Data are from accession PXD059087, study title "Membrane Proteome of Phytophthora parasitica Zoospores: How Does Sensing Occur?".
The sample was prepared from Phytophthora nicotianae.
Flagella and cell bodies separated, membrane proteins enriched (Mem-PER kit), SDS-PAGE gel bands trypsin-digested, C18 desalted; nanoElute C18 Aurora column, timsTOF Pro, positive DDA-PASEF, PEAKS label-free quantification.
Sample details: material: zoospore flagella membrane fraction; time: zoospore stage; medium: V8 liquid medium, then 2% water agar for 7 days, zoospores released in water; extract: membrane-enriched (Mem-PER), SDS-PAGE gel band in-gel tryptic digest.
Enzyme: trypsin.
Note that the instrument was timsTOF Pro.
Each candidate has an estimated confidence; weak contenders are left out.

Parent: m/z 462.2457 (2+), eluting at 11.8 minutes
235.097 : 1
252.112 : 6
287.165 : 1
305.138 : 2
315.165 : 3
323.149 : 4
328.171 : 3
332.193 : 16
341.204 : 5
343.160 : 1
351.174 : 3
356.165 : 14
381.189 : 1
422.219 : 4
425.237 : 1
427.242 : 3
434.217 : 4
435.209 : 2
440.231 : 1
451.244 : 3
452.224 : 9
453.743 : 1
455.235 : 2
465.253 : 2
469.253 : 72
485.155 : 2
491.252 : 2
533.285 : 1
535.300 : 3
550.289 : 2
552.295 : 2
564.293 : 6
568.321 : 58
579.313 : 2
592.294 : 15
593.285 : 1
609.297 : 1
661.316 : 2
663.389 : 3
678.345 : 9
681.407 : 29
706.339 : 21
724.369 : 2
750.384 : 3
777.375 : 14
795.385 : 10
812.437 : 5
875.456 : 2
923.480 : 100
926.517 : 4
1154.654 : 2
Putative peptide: (pyro)-QMLVHNAK (near certain, 99%)
Theoretical neutral mass: 922.4695 Da | Backbone bonds with an ion: 6 of 7 | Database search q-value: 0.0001 | Precursor neutral mass: 922.477 Da | Order not shown by the fragments: Q1-M2
What each peak is: 252.112 is int HN, 315.165 is y3-NH3, 323.149 is int HNA, 328.171 is a3, 332.193 is y3, 341.204 is y6++, 356.165 is b3, 422.219 is int VHNA, 427.242 is a4, 451.244 is y4-H2O, 452.224 is y4-NH3, 455.235 is b4, 469.253 is y4, 568.321 is y5, 592.294 is b5, 678.345 is a6, 681.407 is y6, 706.339 is b6, 777.375 is b7, 923.480 is precursor